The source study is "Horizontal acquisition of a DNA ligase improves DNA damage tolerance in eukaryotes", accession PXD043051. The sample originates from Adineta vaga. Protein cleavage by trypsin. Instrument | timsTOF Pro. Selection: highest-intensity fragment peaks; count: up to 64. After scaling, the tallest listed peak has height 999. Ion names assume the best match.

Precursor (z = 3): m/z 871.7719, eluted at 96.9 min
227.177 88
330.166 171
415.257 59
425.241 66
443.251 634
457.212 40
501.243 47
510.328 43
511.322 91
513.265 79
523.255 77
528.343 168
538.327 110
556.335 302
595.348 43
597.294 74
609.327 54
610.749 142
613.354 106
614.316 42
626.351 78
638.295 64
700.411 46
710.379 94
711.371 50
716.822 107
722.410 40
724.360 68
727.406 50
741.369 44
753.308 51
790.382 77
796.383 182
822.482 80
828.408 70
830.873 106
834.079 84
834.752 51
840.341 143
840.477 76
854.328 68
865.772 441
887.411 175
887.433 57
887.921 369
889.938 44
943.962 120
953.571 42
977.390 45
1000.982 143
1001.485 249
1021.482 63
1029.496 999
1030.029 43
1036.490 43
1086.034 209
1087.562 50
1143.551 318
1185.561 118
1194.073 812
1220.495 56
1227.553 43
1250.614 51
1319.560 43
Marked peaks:
523.255: y5
753.308: y7 +DD
840.341: y8 +S
977.390: y9 +H
1220.495: y11 +EN
610.749: y11^2
1319.560: y12 +V
716.822: y13^2 +L
830.873: y15^2 +DI
887.411: y16^2 +L
943.962: y17^2 +L
1086.034: y20^2 +VGK
1143.551: y21^2 +D
1194.073: y22^2 +T
1250.614: y23^2 +L
227.177: b2 +LL
443.251: b4 +TD
1185.561: y22-NH3^2
425.241: b4-H2O
415.257: a4
865.772: parent-H2O^3
330.166: internal-LTD
Sequences that fit:
#1 LLTDVGKLLDILVENHSDDASSMK - fairly high
Calculated monoisotopic mass: 2612.3367 Da
Error: -16.4 ppm
Share of listed intensity explained: 47%
Backbone bonds with an ion: 14 of 23
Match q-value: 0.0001
Residues whose order the peaks leave open: V5-K7, D10-I11, E14-N15, A20-K24